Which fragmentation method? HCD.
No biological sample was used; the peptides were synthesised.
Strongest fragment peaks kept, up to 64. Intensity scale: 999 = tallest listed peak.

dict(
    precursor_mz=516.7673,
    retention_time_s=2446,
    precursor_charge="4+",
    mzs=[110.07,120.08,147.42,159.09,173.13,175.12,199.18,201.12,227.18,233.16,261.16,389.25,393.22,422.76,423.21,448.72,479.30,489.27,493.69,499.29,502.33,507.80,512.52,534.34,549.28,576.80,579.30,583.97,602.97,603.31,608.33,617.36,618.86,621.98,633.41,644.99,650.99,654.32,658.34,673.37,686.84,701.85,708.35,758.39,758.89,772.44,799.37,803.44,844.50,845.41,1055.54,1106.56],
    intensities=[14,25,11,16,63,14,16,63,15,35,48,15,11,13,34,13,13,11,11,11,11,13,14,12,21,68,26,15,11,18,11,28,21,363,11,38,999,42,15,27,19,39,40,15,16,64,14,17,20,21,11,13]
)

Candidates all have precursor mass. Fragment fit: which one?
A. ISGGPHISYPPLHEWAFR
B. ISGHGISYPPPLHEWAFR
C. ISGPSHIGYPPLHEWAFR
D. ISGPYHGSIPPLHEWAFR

Answer: A

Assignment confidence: high, 99%
Annotation: 110.07 Imm-H, 120.08 Imm-F, 159.09 Imm-W, 173.13 a_2, 175.12 y_1, 201.12 b_2, 393.22 y_3, 423.21 y_6 2+, 549.28 b_6, 576.80 y_9 2+, 579.30 y_4, 583.97 y_14 3+, 602.97 y_15 3+, 603.31 y_15 3+ isotope, 621.98 y_16 3+, 650.99 y_17 3+, 658.34 y_10 2+, 701.85 y_11 2+, 708.35 y_5, 758.39 y_12 2+, 758.89 y_12 2+ isotope, 845.41 y_6, 1055.54 y_8, 1106.56 b_11